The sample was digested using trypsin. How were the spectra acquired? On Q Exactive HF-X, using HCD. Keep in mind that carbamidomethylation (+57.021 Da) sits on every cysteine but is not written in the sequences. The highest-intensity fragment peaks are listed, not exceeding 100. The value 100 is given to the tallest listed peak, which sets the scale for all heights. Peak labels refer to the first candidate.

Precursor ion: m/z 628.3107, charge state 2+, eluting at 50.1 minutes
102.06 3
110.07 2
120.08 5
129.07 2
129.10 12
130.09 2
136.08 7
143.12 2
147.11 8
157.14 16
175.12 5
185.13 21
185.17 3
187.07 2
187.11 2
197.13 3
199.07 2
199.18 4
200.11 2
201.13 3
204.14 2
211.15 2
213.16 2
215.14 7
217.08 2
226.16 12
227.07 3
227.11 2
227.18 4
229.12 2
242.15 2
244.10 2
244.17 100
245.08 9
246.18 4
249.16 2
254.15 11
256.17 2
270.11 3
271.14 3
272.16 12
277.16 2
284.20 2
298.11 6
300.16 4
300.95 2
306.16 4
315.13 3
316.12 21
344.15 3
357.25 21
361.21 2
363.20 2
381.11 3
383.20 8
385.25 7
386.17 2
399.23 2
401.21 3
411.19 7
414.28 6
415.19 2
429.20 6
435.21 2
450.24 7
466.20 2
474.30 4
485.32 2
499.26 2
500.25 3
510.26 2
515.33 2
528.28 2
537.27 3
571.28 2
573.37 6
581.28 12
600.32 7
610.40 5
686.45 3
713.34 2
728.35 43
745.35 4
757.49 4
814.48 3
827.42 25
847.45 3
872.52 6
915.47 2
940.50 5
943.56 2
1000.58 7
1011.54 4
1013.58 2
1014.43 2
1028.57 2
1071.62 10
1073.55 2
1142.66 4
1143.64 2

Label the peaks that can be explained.
y1 at 175.12, y3 at 363.20, y4 at 450.24, y5 at 581.28, y6 at 728.35, y7 at 827.42, y8 at 940.50, y9 at 1011.54, b2 at 245.08, b3 at 316.12, b4 at 429.20, b5 at 528.28, b2-H2O at 227.07, b3-H2O at 298.11, b4-H2O at 411.19, b5-H2O at 510.26, a1 at 102.06, a2 at 217.08, a4 at 401.21, int. ALV at 284.20, int. DAL at 300.16, int. DALV at 399.23, immonium F at 120.08

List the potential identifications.
EDALVFMSTSR
Confidence: secure, 99%

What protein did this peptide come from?
GGDEF domain-containing protein (MX635_02170, A0AAW8RA87, Carnobacterium divergens), residues 143 to 153 (not unique: other genes encoding it, 1).